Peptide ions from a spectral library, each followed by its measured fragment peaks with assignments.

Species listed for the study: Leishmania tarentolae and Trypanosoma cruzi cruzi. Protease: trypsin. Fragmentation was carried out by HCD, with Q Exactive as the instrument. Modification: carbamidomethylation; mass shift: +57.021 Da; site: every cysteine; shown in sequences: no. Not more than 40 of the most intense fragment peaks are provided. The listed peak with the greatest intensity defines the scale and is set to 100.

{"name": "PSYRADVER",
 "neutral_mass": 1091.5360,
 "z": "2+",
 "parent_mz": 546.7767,
 "data": [[978.4614,18,"y8-NH3"],[965.5226,12],[936.4265,6],[919.4225,7],[918.4313,18,"b8"],[891.4266,14,"y7-NH3"],[890.4380,6,"a8"],[866.4500,20],[810.6459,6],[705.3574,7],[690.3209,33,"b6"],[673.2921,7,"b6-NH3"],[606.3777,6],[589.2919,8,"y5"],[518.2558,8,"y4"],[504.2559,6,"b4"],[441.2989,5],[403.2308,41,"y3"],[209.1019,7],[185.0919,12,"b2"],[175.1193,100,"y1"],[158.0924,11,"y1-NH3"],[157.0969,14,"a2"],[155.8634,5],[136.0758,8,"Y immonium"],[129.1027,58],[116.0717,6],[113.0718,5],[112.0874,14,"R-NH3 immonium"],[110.0718,7],[102.0558,7,"E immonium"],[101.1080,7],[97.6785,16],[89.8325,4],[86.0971,7],[84.0815,37]]}
Est. probability: 0.99